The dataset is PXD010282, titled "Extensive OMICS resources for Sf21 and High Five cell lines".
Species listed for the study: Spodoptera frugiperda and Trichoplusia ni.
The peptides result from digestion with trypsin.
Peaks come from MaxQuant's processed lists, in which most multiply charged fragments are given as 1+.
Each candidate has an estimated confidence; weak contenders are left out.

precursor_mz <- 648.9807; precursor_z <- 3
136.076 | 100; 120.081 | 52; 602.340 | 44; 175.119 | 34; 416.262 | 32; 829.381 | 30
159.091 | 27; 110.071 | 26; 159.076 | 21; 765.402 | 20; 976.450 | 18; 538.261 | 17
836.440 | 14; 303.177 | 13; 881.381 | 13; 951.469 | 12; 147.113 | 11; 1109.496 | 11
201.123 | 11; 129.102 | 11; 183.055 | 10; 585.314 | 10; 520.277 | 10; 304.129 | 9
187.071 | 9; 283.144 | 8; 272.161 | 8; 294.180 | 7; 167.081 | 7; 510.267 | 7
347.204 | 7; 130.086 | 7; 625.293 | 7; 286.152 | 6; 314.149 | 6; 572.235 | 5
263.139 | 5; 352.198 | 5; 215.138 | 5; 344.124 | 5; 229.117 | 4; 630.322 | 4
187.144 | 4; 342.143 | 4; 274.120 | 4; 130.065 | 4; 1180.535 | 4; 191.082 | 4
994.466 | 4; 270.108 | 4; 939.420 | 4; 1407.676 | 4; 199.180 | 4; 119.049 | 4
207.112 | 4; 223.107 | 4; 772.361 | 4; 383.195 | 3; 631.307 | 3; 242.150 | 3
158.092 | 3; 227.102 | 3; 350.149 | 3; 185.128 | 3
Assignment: DATLHPMDIDAYWLQR
Conf.: high
PTMs: none
Formula: C87H129N23O26S
Explained intensity: 66%
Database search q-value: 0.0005
Observed mass: 1943.920 Da
Fragment ions: {"110.071": "imm(H)", "136.076": "imm(Y)", "158.092": "y1-NH3", "159.076": "a2", "159.091": "imm(W)", "175.119": "y1", "187.071": "b2", "187.144": "TL-CO internal", "201.123": "DI-CO internal", "215.138": "TL internal", "229.117": "DI internal", "242.150": "LQ internal", "270.108": "b3-H2O", "286.152": "y2-NH3", "303.177": "y2", "350.149": "YW internal", "352.198": "TLH internal", "383.195": "b4-H2O", "416.262": "y3", "510.267": "a5", "538.261": "b5", "572.235": "PMDID internal", "585.314": "y4-NH3", "602.340": "y4", "765.402": "y5", "836.440": "y6", "881.381": "b8", "951.469": "y7", "976.450": "b9-H2O", "994.466": "b9", "1109.496": "b10", "1180.535": "b11", "1407.676": "y11"}